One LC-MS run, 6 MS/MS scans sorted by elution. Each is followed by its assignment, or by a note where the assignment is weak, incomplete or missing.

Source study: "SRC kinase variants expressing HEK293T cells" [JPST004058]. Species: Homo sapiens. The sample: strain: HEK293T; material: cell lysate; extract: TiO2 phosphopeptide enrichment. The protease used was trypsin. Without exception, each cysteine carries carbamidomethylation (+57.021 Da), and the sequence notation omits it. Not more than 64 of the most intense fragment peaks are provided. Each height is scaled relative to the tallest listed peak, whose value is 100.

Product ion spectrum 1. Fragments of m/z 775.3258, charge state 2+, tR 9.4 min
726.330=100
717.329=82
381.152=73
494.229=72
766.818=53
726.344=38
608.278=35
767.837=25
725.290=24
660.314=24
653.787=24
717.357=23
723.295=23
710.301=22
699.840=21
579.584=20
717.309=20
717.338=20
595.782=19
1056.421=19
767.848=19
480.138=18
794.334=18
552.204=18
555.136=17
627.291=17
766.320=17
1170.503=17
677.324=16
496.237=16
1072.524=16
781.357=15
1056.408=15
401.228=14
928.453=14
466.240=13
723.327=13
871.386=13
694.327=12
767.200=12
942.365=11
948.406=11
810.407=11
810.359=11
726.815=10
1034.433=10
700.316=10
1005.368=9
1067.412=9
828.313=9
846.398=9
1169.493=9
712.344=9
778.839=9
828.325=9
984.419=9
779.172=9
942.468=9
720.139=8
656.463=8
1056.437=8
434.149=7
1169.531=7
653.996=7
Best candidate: DQHLNNSSSS[+79.9663]PQR (tentative, 45%) or DQHLNNSSS[+79.9663]SPQR (doubtful, 20%) or DQHLNNSS[+79.9663]SSPQR (doubtful, 10%) or DQHLNNS[+79.9663]SSSPQR (doubtful, 10%)
Source protein: Pericentriolar material 1 protein (PCM1, Q15154) | Observed mass: 1548.637 Da
Explained peaks, assuming the first:
- 828.33: y_7
- 942.37: y_8
- 1056.41: y_9
- 1169.49: y_10
- 381.15: b_3
- 608.28: b_5
- 726.33: parent-H3PO4++
- 766.32: parent-H2O++

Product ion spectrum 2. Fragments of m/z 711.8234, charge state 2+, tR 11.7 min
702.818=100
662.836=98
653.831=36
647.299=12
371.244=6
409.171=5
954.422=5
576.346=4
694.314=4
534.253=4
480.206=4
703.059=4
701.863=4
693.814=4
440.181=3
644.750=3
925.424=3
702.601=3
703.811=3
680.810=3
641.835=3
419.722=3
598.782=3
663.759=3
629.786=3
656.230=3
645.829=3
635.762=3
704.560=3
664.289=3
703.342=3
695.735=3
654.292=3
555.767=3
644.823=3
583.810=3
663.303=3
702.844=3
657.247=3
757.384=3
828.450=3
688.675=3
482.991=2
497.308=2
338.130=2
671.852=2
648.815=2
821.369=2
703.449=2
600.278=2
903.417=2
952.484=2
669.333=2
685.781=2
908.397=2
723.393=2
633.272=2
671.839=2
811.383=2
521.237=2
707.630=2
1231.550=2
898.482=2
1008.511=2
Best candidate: EPEAASSRGS[+79.9663]PVR (leaning, 80%) or EPEAASS[+79.9663]RGSPVR (doubtful, 15%)
Source protein: Ubiquitin carboxyl-terminal hydrolase 39 (USP39, Q53GS9) | Observed mass: 1421.632 Da
Explained peaks, assuming the first:
- 371.24: y_3
- 925.42: y_8
- 534.25: y_10++
- 598.78: y_11++
- 647.30: y_12++
- 821.37: y_7-NH3
- 908.40: y_8-NH3
- 898.48: y_9-H3PO4
- 338.13: b_3-H2O
- 409.17: b_4-H2O
- 480.21: b_5-H2O
- 954.42: b_10-H3PO4
- 662.84: parent-H3PO4++
- 702.82: parent-H2O++

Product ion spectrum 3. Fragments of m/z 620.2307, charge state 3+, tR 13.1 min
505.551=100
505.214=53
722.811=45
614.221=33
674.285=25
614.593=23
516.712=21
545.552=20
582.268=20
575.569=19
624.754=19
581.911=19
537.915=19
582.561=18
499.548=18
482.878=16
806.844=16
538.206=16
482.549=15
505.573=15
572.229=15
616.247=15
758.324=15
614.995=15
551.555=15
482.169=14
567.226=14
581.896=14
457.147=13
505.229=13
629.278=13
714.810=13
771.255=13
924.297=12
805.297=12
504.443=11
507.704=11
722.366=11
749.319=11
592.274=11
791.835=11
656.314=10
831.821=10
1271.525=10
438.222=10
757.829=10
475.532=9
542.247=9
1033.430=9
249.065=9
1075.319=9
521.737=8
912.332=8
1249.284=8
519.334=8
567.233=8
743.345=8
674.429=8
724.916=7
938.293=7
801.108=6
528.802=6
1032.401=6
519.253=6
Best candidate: CSS[+79.9663]PVDTECSHAEGSR (leaning, 80%) or CS[+79.9663]SPVDTECSHAEGSR (doubtful, 20%)
Source protein: Serine/threonine-protein phosphatase 6 regulatory subunit 2 (PPP6R2, O75170) | Observed mass: 1857.670 Da
Explained peaks, assuming the first:
- 519.25: y_5
- 656.31: y_6
- 743.35: y_7
- 516.71: y_9++
- 567.23: y_10++
- 624.75: y_11++
- 674.29: y_12++
- 722.81: y_13++
- 507.70: y_9-H2O++
- 938.29: b_8-H2O
- 614.22: parent-H2O+++
- 542.25: internal PVDTE

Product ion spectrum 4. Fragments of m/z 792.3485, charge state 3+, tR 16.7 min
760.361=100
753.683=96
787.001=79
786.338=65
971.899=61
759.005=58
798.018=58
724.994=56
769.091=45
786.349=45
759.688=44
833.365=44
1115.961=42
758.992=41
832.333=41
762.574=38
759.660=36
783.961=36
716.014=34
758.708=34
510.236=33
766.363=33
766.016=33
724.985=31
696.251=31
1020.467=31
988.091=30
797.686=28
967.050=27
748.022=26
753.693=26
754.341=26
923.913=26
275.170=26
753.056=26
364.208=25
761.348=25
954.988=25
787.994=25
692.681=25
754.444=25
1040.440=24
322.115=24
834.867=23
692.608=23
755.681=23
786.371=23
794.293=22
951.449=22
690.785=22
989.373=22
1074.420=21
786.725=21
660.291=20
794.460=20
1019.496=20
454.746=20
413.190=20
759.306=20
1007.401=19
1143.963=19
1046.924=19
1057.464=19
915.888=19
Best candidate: DSHEQLNNTSSSS[+79.9663]PQHLSAQK (doubtful, 30%) or DSHEQLNNTSSSSPQHLS[+79.9663]AQK (doubtful, 10%) or DSHEQLNNTSSS[+79.9663]SPQHLSAQK (doubtful, 5%) or anything else (tentative, 55%)
Observed mass: 2374.024 Da
Explained peaks, assuming the first:
- 275.17: y_2
- 454.75: y_8++
- 833.37: y_15++
- 724.99: y_19+++
- 971.90: b_17++
- 1057.46: y_9-H2O
- 660.29: y_12-NH3++
- 322.12: b_3-H2O
- 759.69: parent-H3PO4+++
- 786.34: parent-H2O+++

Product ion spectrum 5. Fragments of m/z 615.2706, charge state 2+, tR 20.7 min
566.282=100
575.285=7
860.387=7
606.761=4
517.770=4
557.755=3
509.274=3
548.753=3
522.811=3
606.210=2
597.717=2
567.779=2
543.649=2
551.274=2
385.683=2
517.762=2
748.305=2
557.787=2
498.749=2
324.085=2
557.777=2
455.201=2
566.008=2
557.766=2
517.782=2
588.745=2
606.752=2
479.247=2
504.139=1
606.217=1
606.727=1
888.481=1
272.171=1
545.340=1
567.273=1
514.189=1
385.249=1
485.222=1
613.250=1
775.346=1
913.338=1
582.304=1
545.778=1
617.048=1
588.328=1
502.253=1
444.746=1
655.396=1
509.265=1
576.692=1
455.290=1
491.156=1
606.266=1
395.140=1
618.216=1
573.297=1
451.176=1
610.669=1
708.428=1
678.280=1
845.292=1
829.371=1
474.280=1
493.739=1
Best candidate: DENYRS[+79.9663]LPR (fairly confident, 90%)
Chemical formula: C48H77N16O20P | Precursor error: +2.3 ppm | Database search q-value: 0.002 | Source protein: Partitioning defective 3 homolog (PARD3, Q8TEW0) | Observed mass: 1228.527 Da | Residues the ladder does not order: E2-R5, P8-R9
Explained peaks:
- 272.17: y_2
- 385.25: y_3
- 557.76: y_8++
- 678.28: b_5
- 845.29: b_6
- 548.75: y_8-H2O++
- 860.39: b_7-H3PO4
- 566.28: parent-H3PO4++
- 606.27: parent-H2O++
- 606.75: parent-NH3++

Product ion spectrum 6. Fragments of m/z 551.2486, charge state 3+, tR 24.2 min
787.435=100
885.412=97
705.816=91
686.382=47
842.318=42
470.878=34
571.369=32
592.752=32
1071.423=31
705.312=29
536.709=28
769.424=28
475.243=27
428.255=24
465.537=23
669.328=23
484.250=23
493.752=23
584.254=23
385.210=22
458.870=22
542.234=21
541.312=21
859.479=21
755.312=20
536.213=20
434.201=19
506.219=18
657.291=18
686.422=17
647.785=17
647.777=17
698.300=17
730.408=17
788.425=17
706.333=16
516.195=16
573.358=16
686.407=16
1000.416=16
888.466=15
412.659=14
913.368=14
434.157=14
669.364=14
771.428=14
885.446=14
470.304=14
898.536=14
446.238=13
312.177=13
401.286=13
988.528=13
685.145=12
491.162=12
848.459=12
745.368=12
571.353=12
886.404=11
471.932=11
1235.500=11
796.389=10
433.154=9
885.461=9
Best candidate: LEPQIASASEY[+79.9663]AHR (fairly confident, 90%)
Chemical formula: C68H107N20O26P | Precursor error: -9.9 ppm | Source protein: Perilipin-3 (PLIN3, O60664) | Observed mass: 1650.724 Da | Residues the ladder does not order: L1-E2, P3-Q4, A6-A8, S9-A12, H13-R14
Explained peaks:
- 312.18: y_2
- 842.32: y_6
- 1071.42: y_9
- 536.21: y_9++
- 592.75: y_10++
- 705.31: y_12++
- 412.66: y_6-H2O++
- 647.79: y_11-H2O++